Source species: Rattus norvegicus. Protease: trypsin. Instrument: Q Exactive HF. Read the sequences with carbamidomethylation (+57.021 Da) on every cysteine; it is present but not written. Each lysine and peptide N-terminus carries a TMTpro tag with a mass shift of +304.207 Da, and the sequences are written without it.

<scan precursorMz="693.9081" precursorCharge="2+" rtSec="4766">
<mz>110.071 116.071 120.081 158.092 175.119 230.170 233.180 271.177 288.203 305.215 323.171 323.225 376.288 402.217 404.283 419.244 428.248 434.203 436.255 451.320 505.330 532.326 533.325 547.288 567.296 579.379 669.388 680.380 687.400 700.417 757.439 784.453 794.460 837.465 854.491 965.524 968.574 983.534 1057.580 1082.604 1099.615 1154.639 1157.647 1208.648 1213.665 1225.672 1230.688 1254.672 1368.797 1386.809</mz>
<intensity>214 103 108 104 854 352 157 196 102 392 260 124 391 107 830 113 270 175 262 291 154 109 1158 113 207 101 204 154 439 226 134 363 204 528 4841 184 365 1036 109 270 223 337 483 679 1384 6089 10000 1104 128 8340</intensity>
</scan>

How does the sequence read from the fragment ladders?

Precursor neutral mass is 1385.802 Da (m/z 693.9081, charge state 2+).

Series: y; read from: C-terminus; start: water plus a proton (19.018):
y1 175.119: +156.101 = R
y2 288.203: +113.084 = L/I
y3 419.244: +131.041 = M
y4 532.326: +113.082 = L/I
y6 700.417: +168.091 = perhaps A + P (order unknown)
y7 757.439: +57.022 = G
y8 854.491: +97.052 = P
y9 983.534: +129.043 = E
Last y -> MH+ (whole peptide): 403.27 = V with the terminal +304.21

b series, N-terminal end first, starting from the mass of a proton (1.007):
b1 404.283: +403.276 = V with the terminal +304.21
b2 533.325: +129.042 = E
b4 687.400: +154.075 = perhaps G + P (order unknown)
b5 784.453: +97.053 = P
b7 968.574: +184.121 = perhaps A + L/I (order unknown)
b8 1099.615: +131.041 = M
Delta (MH+ - H2O - last b): 269.18 = perhaps L/I + R (order unknown)

Given the precursor mass, the b ion at 784.453 and the y ion at 532.326 break bonds that are 71.04 apart: A

Result: VEPGPALMLR, 1385.803 Da (calculated). The ladders do not distinguish L from I.

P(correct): 99%
Matched peaks: y(1)-NH3 158.092, y(1) 175.119, y(2)-NH3 271.177, y(2) 288.203, cleaved tag 305.215, int(PGPA) 323.171, a(1) 376.288, y(3)-NH3 402.217, b(1) 404.283, y(3) 419.244, int(PGPAL) 436.255, a(2) 505.330, y(4) 532.326, b(2) 533.325, int(PGPALM) 567.296, b(4)-H2O 669.388, b(4) 687.400, y(6) 700.417, y(7) 757.439, b(5) 784.453, y(8) 854.491, y(9)-H2O 965.524, b(7) 968.574, y(9) 983.534, b(8) 1099.615, precursor 1386.809